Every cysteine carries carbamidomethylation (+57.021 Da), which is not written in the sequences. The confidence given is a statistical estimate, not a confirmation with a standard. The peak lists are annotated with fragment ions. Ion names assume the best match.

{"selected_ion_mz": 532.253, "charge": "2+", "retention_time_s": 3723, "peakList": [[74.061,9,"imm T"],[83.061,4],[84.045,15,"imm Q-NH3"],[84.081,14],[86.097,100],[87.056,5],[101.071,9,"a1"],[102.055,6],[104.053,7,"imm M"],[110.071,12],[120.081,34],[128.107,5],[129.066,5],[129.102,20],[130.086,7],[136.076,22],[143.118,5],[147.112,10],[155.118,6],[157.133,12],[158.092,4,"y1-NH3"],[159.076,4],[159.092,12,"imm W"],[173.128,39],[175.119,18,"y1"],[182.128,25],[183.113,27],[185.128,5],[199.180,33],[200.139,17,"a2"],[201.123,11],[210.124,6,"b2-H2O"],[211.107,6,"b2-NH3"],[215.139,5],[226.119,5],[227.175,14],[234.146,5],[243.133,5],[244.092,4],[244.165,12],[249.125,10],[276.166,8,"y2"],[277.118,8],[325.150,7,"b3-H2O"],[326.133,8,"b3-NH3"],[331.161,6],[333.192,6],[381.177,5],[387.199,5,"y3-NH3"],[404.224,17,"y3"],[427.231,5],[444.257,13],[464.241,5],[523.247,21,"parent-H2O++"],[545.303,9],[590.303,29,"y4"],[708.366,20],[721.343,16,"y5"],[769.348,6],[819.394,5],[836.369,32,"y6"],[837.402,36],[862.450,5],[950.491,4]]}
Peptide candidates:
- QVDMWQTR | 99%
Mods: none; Elemental formula: C45H70N14O14S; Cleavages seen: 6 of 7; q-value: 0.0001; Source protein: Transmembrane protein 65 (Tmem65, Q4VAE3); Residues whose order the peaks leave open: Q1-V2

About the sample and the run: Species of origin: Mus musculus. The sample: genotype: wild type. The proteins were cleaved with trypsin. MS/MS on Q Exactive Plus, fragmentation by HCD.